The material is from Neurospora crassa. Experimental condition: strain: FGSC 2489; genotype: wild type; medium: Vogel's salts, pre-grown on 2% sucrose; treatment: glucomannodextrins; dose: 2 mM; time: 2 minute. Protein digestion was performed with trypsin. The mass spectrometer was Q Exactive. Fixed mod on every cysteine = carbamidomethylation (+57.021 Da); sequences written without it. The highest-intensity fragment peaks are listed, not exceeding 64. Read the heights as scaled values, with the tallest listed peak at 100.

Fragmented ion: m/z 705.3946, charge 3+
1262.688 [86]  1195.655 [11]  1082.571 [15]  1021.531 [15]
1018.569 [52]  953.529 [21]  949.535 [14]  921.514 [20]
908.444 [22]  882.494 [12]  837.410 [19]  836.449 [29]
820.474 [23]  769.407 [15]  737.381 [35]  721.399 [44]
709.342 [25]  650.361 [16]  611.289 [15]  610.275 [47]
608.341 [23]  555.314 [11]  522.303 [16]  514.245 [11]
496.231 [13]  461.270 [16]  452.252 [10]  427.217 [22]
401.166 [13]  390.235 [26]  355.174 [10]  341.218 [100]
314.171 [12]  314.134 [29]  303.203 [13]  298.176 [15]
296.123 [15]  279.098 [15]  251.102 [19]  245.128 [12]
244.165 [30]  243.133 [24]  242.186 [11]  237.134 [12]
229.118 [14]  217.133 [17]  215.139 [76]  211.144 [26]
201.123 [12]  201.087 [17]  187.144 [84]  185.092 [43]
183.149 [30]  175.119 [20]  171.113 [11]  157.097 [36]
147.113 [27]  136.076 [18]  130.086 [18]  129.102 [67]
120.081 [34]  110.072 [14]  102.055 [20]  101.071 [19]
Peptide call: LPSPSELKPFPTVAQTVFR, 99%
Modified residues: none
Formula: C99H156N24O27
Matched intensity: 33%
Bonds covered: 11 of 18
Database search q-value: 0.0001
Taxon: Neurospora crassa
Measured neutral mass: 2113.162 Da
Order not shown by the fragments: L1-P2, P4-K8, T16-F18
Interpreted peaks: 101.07 -> imm. Q; 102.06 -> imm. E; 120.08 -> imm. F; 175.12 -> y1+; 183.15 -> a2+; 211.14 -> b2+; 296.12 -> int PSE-H2O; 298.18 -> b3+; 314.13 -> int PSE; 401.17 -> int SPSE; 427.22 -> int PSEL; 452.25 -> y8-H2O++; 522.30 -> y4+; 555.31 -> int PSELK; 650.36 -> y5+; 721.40 -> y6+; 820.47 -> y7+; 921.51 -> y8+; 949.54 -> b9+; 1018.57 -> y9+; 1262.69 -> y11+